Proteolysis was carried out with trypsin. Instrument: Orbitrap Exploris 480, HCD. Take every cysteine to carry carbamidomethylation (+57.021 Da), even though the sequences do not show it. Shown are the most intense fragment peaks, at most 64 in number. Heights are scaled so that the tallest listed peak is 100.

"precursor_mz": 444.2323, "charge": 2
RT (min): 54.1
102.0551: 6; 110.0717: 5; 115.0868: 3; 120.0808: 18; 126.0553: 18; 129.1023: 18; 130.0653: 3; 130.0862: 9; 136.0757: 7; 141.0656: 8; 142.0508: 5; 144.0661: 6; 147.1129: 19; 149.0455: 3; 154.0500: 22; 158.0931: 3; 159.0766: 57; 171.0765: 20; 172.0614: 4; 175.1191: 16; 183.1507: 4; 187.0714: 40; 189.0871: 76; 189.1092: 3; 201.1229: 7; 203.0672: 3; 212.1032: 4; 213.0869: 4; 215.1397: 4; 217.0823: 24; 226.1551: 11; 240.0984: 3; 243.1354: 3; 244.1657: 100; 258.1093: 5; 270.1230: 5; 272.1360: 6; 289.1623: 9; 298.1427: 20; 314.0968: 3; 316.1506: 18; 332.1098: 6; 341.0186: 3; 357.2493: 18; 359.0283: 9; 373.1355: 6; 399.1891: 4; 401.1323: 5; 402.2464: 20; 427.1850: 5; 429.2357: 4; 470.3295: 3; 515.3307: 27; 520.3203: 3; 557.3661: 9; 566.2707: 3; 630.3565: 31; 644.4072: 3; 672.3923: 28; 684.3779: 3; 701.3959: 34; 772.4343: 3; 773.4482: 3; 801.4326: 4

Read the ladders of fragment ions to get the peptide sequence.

Precursor record: m/z 444.2323 | charge 2+ | neutral mass 886.450 Da.

y ladder from the C-terminus, baseline water + proton = 19.018:
y1 175.1191: +156.1013 = R
y2 289.1623: +114.0432 = N
y3 402.2464: +113.0841 = L/I
y4 515.3307: +113.0843 = L/I
y5 630.3565: +115.0258 = D
y6 701.3959: +71.0394 = A
y7 772.4343: +71.0384 = A
Delta mass, final y ion to intact peptide (MH+): 115.02 = maybe D

The b ions, taken from the N-terminus, build up from a proton (1.007):
b? 187.0714: +186.0641 = a gap consistent with W, or A + D, or E + G
b? 258.1093: +71.0379 = A
b? 373.1355: +115.0262 = D

So far the sequence reads {115.02}AADLLNR, with masses in place of the unread parts. Leu and Ile weigh the same, so both are written L.

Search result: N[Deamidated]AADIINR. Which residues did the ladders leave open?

115.02: N[Deamidated], 115.027 by calculation
Whole peptide: calculated 886.451 Da, measured 886.450.

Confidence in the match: 99%
Annotation: 175.12 = y1+, 289.16 = y2+, 402.25 = y3+, 515.33 = y4+, 630.36 = y5+, 701.40 = y6+, 772.43 = y7+, 187.07 = b2+, 258.11 = b3+, 373.14 = b4+, 158.09 = y1-NH3+, 272.14 = y2-NH3+, 240.10 = b3-H2O+, 159.08 = a2+